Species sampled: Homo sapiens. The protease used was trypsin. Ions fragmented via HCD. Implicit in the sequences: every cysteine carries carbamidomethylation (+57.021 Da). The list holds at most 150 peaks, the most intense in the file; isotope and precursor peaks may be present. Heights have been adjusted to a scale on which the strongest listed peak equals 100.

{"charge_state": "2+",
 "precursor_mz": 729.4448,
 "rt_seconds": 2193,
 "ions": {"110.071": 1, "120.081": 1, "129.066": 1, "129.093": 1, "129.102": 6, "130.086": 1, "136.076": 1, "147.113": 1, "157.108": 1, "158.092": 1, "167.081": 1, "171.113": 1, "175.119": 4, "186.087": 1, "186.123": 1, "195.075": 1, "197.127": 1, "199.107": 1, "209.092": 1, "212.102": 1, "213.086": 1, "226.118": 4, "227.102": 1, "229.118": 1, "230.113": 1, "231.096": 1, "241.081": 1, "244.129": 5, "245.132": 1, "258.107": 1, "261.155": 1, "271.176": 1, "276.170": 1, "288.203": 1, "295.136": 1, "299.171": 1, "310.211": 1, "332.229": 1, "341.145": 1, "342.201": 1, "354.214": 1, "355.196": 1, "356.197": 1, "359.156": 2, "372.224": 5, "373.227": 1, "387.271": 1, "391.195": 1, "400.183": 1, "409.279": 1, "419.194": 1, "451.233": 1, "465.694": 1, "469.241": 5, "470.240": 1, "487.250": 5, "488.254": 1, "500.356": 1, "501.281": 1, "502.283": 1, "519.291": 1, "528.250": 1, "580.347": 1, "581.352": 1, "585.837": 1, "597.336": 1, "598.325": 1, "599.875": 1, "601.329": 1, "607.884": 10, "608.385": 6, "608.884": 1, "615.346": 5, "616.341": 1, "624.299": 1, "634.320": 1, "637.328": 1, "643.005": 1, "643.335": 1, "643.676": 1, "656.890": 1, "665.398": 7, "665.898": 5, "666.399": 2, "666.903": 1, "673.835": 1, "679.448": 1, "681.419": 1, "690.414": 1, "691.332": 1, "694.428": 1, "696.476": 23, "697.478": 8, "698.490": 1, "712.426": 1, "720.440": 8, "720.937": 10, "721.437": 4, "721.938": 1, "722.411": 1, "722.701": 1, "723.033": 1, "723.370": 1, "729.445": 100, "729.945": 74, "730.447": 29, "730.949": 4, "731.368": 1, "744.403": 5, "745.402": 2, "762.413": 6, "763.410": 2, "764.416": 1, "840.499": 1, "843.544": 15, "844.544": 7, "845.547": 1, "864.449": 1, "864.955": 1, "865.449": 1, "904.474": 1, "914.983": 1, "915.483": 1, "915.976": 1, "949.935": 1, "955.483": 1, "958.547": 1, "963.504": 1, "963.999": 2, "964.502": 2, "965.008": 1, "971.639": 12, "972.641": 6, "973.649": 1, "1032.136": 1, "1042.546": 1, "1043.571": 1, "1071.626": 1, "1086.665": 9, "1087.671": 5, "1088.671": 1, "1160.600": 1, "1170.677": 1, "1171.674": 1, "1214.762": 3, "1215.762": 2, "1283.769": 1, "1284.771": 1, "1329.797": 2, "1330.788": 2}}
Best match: KDKDKFPVLVLR, probability 0.99
Mods: none
Molecular formula: C68H116N18O17
Calculated monoisotopic mass: 1456.8766 Da
Precursor error: -1.1 ppm
Intensity explained: 89%
Bond coverage: 10 of 11
From protein: Protocadherin alpha-10 (PCDHA10, Q9Y5I2)
Protein positions: 185-196
Protein's organism: Homo sapiens
Measured neutral mass: 1456.875 Da
Marked peaks: 175.12 y1 | 288.20 y2 | 387.27 y3 | 500.36 y4 | 696.48 y6 | 843.54 y7 | 971.64 y8 | 1086.67 y9 | 1214.76 y10 | 607.88 y10++ | 1329.80 y11 | 665.40 y11++ | 244.13 b2 | 372.22 b3 | 487.25 b4 | 615.35 b5 | 762.41 b6 | 1071.63 b9 | 1170.68 b10 | 1283.77 b11 | 157.11 y1-H2O | 158.09 y1-NH3 | 271.18 y2-NH3 | 679.45 y6-NH3 | 656.89 y11-NH3++ | 226.12 b2-H2O | 227.10 b2-NH3 | 354.21 b3-H2O | 355.20 b3-NH3 | 469.24 b4-H2O | 597.34 b5-H2O | 598.33 b5-NH3 | 744.40 b6-H2O | 720.44 prec-H2O++ | 720.94 prec-NH3++ | 729.45 prec++ | 197.13 int. PV | 276.17 int. KF | 310.21 int. PVL | 359.16 int. DKD | 391.20 int. DKF | 409.28 int. PVLV | 488.25 int. DKFP | 519.29 int. KDKF | 120.08 Imm-F | 245.13 b2 isotope | 373.23 b3 isotope | 470.24 b4-H2O isotope | 608.39 y10++ isotope | 608.88 y10++ 2nd isotope | 665.90 y11++ isotope | 666.40 y11++ 2nd isotope | 666.90 y11++ 3rd isotope | 697.48 y6 isotope | 721.44 prec-NH3++ isotope | 721.94 prec-NH3++ 2nd isotope | 729.95 prec++ isotope | 730.45 prec++ 2nd isotope | 730.95 prec++ 3rd isotope | 745.40 b6-H2O isotope | 763.41 b6 isotope | 764.42 b6 2nd isotope | 844.54 y7 isotope | 845.55 y7 2nd isotope | 972.64 y8 isotope | 973.65 y8 2nd isotope | 1087.67 y9 isotope | 1088.67 y9 2nd isotope | 1171.67 b10 isotope | 1215.76 y10 isotope | 1284.77 b11 isotope